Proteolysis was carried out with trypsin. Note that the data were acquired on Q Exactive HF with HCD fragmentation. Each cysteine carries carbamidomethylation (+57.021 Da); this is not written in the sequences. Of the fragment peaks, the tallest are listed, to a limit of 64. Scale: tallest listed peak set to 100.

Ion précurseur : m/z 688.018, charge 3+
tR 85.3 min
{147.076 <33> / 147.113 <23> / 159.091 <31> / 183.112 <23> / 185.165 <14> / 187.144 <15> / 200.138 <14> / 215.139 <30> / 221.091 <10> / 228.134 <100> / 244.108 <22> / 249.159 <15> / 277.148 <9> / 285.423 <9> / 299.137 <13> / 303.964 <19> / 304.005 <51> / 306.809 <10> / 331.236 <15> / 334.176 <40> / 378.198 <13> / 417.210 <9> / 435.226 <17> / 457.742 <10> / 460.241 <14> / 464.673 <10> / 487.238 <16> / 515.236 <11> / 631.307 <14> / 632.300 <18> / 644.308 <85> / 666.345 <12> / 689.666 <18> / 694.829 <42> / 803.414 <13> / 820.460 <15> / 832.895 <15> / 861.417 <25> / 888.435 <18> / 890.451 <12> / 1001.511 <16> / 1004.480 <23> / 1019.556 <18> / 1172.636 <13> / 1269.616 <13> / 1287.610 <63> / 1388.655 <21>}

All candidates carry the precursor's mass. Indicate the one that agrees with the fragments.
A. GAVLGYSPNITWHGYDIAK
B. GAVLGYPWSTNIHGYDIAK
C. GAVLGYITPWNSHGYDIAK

C: GAVLGYITPWNSHGYDIAK. Match counts for b and y ions: 7 for A, 7 for B and 11 for C.

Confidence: 0.99
Peak labels:
  228.134 b3
  644.308 y11^2
  1287.610 y11
  694.829 y12^2
  334.176 int(LGY)
  159.091 imm(W)
  215.139 int(IT)
  861.417 y15^2
  147.113 y1
  1004.480 y9
  1388.655 y12
  435.226 int(GYIT)
  331.236 y3
  187.144 int(IT-28)
  200.138 a3
  1269.616 y11-18
  803.414 y7
  666.345 y6
  221.091 int(GY)